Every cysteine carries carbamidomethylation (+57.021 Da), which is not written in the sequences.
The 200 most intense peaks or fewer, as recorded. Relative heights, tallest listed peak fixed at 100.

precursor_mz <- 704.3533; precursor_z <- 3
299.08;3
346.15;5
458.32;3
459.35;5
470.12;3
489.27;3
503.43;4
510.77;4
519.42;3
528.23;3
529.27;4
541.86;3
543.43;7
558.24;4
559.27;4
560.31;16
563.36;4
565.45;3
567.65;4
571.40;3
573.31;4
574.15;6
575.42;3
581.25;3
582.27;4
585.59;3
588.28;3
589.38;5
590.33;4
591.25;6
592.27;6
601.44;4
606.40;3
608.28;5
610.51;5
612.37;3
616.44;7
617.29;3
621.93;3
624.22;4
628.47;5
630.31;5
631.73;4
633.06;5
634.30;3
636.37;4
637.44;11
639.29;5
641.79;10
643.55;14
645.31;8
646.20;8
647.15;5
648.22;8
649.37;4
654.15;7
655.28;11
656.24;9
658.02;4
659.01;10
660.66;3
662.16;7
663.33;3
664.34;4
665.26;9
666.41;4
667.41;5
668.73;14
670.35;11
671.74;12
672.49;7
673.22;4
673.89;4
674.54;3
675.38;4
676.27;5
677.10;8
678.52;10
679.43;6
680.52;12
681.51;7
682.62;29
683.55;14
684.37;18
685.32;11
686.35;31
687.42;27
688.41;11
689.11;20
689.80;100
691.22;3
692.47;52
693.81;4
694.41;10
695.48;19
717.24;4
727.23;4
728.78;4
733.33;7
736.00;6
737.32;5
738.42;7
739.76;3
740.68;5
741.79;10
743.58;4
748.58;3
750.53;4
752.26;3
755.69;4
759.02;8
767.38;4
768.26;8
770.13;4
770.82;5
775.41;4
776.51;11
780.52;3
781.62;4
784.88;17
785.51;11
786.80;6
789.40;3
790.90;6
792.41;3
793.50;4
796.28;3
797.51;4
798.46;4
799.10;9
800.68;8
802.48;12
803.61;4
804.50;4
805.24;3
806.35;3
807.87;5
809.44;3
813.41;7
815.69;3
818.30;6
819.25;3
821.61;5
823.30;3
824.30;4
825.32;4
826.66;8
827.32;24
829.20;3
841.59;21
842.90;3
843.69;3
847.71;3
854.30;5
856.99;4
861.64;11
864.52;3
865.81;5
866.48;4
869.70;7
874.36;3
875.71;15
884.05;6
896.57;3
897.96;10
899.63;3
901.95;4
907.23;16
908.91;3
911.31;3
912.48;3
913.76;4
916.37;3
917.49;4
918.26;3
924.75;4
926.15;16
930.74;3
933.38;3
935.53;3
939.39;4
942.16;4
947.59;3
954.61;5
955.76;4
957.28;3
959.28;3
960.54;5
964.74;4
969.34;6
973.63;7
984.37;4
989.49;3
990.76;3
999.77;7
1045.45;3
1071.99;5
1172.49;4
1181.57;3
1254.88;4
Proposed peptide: MKNAYEESLDQLETLK[Carbamyl]R (confidence 90%)
Mods: carbamylation on K16
Chemical formula: C89H147N25O32S
Calculated mass: 2110.0365 Da
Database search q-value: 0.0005
Protein match: Myosin-2 (Myh2, G3UW82)
Protein positions: 1491-1507
Residues whose order the peaks leave open: M1-Y5, E7-D10, L15-R17
Assignments: 560.31 y4+, 689.80 y5+ +E, 802.48 y6+ +L, 608.28 b5+, 737.32 b6+ +E, 1181.57 b10+, 655.28 b11++ +Q, 776.51 b13++ +LE, 827.32 b14++ +T, 785.51 y6-NH3+, 803.61 y6+ 13C

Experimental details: Taxon: Mus musculus. Sample details: strain: C57BL/6J; material: soleus muscle; treatment: hindlimb unloading. Proteins were cut into peptides with trypsin. Instrument | LTQ Orbitrap Elite. Fragment masses are of low resolution, good to about 0.5 m/z.